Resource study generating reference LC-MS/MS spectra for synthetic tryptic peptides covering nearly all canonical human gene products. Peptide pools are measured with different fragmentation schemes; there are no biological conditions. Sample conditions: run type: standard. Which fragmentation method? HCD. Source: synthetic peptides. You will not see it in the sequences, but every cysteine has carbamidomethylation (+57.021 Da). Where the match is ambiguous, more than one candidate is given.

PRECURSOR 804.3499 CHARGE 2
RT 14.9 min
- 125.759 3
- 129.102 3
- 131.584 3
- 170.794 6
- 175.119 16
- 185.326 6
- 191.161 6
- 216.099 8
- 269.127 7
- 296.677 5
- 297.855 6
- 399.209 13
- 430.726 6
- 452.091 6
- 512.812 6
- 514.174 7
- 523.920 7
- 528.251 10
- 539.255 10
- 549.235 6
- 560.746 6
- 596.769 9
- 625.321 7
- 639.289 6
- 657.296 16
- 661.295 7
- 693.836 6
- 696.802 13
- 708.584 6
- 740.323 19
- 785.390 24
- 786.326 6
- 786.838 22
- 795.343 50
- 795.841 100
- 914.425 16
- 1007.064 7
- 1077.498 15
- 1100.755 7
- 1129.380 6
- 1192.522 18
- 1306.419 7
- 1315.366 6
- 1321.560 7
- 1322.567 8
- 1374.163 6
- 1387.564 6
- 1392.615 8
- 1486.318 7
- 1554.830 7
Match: QSAEDYEKEESHR
Est. probability: 0.99
Chemical formula: C65H98N20O28 | Monoisotopic mass: 1606.6859 Da | Mass error: -0.4 ppm | Share of listed intensity explained: 68% | Backbone bonds with an ion: 11 of 12 | Stretches of unproven order: S11-H12
Marked peaks: y1 = 175.119, y3 = 399.209, y4 = 528.251, y5 = 657.296, y6 = 785.390, y7 = 914.425, y8 = 1077.498, y8^2 = 539.255, y9 = 1192.522, y9^2 = 596.769, y10 = 1321.560, y10^2 = 661.295, y11 = 1392.615, y11^2 = 696.802, y12^2 = 740.323, b2 = 216.099, y5-H2O = 639.289, b3-H2O = 269.127, b5-NH3 = 514.174, precursor-H2O^2 = 795.343, precursor-NH3^2 = 795.841, y10+i = 1322.567